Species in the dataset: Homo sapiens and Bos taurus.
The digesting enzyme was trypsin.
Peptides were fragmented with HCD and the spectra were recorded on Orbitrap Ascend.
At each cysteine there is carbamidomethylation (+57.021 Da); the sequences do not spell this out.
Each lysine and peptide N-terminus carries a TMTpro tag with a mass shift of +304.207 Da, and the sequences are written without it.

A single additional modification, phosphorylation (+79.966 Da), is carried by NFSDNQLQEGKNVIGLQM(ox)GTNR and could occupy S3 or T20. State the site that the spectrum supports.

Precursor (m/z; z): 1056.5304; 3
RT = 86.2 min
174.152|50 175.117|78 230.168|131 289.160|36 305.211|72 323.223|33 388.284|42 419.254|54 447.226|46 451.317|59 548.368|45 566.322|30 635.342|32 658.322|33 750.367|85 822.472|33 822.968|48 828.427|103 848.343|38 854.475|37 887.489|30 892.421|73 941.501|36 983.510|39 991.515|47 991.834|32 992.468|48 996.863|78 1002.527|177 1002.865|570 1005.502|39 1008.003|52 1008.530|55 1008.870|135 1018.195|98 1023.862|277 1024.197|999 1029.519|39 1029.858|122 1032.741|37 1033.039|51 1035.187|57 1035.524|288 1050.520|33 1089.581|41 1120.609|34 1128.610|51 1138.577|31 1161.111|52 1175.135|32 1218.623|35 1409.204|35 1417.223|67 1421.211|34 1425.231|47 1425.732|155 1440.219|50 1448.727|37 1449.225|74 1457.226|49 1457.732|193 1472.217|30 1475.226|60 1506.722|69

With the modification at S3, the peptide reads NFS(ph)DNQLQEGKNVIGLQM(ox)GTNR. The fragment evidence, y4 at 447.226, y8 at 892.421 and y9 at 1005.502, agrees with S3 but not with T20.

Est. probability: 99%
Annotated peaks: 175.12 is y1 +R, 289.16 is y2 +N, 447.23 is y4 +GT, 892.42 is y8, 1005.50 is y9 +I, 1218.62 is y11 +NV, 854.48 is y13++ +GK, 419.25 is b1 +N, 566.32 is b2 +F, 848.34 is b4 +S(ph)D, 1138.58 is b14++, 1440.22 is b20++, 658.32 is y6-CH4SO, 828.43 is y8-CH4SO, 822.47 is y13-CH4SO++, 635.34 is b3-H3PO4, 750.37 is b4-H3PO4, 992.47 is b6-H3PO4, 983.51 is b12-H3PO4++, 1033.04 is b13-H3PO4++, 1089.58 is b14-H3PO4++, 1023.86 is parent-H3PO4+++, 1035.19 is parent-CH4SO+++, 1050.52 is parent-H2O+++, 305.21 is cleaved tag, 822.97 is y13-CH4SO++ 13C